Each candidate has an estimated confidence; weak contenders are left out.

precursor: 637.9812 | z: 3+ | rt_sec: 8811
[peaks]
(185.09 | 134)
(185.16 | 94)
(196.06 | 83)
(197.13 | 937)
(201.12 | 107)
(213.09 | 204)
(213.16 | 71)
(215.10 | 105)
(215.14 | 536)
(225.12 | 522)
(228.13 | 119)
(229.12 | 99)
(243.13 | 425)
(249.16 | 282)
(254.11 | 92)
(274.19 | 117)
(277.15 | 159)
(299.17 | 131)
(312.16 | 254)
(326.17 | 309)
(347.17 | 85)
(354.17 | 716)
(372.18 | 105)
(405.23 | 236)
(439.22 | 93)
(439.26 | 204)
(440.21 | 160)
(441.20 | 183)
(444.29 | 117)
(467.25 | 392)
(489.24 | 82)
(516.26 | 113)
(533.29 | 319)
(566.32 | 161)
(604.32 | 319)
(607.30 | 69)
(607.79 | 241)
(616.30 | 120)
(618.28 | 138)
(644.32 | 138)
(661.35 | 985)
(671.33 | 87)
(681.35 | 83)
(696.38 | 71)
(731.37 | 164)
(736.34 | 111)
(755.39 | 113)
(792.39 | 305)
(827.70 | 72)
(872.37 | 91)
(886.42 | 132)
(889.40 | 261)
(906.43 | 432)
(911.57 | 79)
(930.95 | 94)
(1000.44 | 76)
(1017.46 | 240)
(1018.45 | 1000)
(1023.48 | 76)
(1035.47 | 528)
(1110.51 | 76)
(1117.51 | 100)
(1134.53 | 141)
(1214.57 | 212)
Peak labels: no assignments
Call: not identified

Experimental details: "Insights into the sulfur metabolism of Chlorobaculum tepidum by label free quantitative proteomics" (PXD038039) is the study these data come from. The sample analysed here came from Chlorobaculum tepidum TLS. Sample conditions: material: whole cell lysate; time: 40 hours post incubation. The protease here was trypsin. Fragmented by HCD.